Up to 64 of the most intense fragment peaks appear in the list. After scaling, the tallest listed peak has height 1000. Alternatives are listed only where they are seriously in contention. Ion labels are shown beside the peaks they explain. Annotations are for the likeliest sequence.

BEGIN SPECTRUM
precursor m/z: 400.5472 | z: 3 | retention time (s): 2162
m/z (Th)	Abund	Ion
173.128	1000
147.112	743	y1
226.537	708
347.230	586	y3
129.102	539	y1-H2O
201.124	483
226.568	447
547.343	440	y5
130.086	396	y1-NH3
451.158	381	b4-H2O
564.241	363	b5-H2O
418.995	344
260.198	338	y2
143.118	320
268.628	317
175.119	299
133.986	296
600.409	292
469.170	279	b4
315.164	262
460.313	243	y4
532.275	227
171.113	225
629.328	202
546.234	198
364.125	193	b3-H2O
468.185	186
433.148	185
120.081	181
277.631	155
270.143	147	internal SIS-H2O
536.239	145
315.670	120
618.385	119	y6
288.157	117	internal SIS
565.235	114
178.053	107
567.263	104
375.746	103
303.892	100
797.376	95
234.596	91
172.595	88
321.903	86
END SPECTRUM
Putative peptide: EDHSIASISLK 99%
Mods: none | Monoisotopic mass: 1198.6194 Da | Precursor error: +0.3 ppm | Share of listed intensity explained: 39% | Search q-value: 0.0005 | From protein: Beta-mannosidase B (FOMPIDRAFT_49536, S8EJV5) | Measured neutral mass: 1198.620 Da

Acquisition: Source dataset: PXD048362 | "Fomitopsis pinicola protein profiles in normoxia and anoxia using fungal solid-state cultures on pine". The sample analysed here came from Fomitopsis pinicola. enzyme=trypsin. Analysis was carried out on Orbitrap Exploris 480.